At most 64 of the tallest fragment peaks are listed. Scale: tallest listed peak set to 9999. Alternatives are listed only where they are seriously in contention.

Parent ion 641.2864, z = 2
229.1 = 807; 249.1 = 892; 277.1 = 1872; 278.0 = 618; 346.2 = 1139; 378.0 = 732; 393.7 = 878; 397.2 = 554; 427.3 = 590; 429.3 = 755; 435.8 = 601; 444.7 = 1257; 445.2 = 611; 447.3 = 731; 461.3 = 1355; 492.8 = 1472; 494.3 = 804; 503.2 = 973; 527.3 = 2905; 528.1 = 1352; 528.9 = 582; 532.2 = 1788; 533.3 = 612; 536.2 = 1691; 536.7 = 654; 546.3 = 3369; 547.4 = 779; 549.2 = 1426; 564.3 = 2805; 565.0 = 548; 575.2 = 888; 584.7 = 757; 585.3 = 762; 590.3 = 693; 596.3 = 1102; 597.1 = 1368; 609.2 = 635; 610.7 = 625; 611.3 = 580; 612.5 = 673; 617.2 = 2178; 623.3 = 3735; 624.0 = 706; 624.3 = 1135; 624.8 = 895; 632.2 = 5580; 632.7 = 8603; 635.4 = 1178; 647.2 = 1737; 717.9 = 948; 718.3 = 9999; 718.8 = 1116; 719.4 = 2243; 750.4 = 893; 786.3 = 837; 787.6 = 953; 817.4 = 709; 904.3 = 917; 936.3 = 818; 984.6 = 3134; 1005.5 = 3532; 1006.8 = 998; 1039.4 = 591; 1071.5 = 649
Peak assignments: 346.2 -> y4, 461.3 -> y5, 532.2 -> y6, 647.2 -> y7, 718.3 -> y8, 817.4 -> y9, 904.3 -> y10, 1005.5 -> y11, 503.2 -> y11++, 277.1 -> b2, 378.0 -> b3, 564.3 -> b5, 635.4 -> b6, 750.4 -> b7, 936.3 -> b9, 447.3 -> b4-H2O, 546.3 -> b5-H2O, 617.2 -> b6-H2O, 249.1 -> a2, 536.2 -> a5, 632.7 -> precursor-H2O++, 533.3 -> y6 13C, 547.4 -> b5-H2O 13C
Shortlist:
#1 FETSVADADGGGR (99%)
PTMs: none | Mass error: -3.9 ppm | Bond coverage: 8 of 12

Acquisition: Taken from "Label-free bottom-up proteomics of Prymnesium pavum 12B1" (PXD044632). Sample source (organism): Prymnesium parvum. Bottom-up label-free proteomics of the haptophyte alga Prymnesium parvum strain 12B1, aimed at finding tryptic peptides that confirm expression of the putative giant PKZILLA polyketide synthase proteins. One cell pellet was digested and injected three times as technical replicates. Sample conditions: strain: 12B1; material: lyophilized cell pellet; extract: tryptic peptides (urea/SDS lysate). Cleavage enzyme: trypsin. Mass spectrometer: Orbitrap Fusion. Fragmentation method: CID. Fragments were measured at unit resolution, so match them within 0.5 m/z.